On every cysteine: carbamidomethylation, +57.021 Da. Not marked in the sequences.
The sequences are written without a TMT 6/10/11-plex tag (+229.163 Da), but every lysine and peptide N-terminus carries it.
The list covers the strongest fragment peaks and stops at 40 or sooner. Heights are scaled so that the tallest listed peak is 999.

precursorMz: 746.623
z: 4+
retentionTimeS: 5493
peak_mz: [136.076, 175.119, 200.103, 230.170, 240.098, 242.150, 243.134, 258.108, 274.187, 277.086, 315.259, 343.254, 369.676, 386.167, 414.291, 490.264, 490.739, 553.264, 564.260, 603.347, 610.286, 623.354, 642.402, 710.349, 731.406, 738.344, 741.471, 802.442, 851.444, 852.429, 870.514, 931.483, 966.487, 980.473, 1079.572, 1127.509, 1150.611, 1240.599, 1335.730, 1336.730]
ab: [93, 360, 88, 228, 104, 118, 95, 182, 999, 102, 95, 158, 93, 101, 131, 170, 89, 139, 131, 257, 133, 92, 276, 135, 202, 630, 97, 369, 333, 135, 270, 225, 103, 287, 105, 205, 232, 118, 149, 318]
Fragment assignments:
y1: 175.119
y2: 274.187
y4: 490.264
y5: 603.347
y6: 731.406
y7: 802.442
y8: 931.483
b2: 553.264
b3: 610.286
b4: 738.344
b6: 980.473
b7: 1127.509
b8: 1240.599
a4: 710.349
AQ internal: 200.103
QE-H2O internal: 240.098
QL internal: 242.150
LQ[Deamidated] internal: 243.134
QE internal: 258.108
Q[Deamidated]M[Oxidation] internal: 277.086
QEQ internal: 386.167
imm(Y): 136.076
intact tag: 230.170
Peptide candidates: {"YCGQLQ[Deamidated]M[Oxidation]IQEQISNLEAQITDVR": "confident"}
Molecular formula: C123[13C]4H208N33[15N]O44S2
Share of listed intensity explained: 66%
Bonds covered: 13 of 22
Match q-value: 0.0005
Source protein: Keratin, type I cytoskeletal 9 (KRT9, P35527)
Position in protein: 405-427
Organism: Homo sapiens
Measured neutral mass: 2982.463 Da
Order not shown by the fragments: Y1-C2, L5-Q6, Q9-L15, T20-D21

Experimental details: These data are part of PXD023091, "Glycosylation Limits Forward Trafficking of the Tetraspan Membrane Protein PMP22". Species sampled: Homo sapiens. Experimental condition: strain: HEK293; material: cell lysate; treatment: anti-myc co-immunoprecipitation (PMP22 bait); extract: anti-myc immunoprecipitate; method: TMT 6-plex, MudPIT LC-MS/MS. Proteins were digested with trypsin. Which fragmentation method? HCD.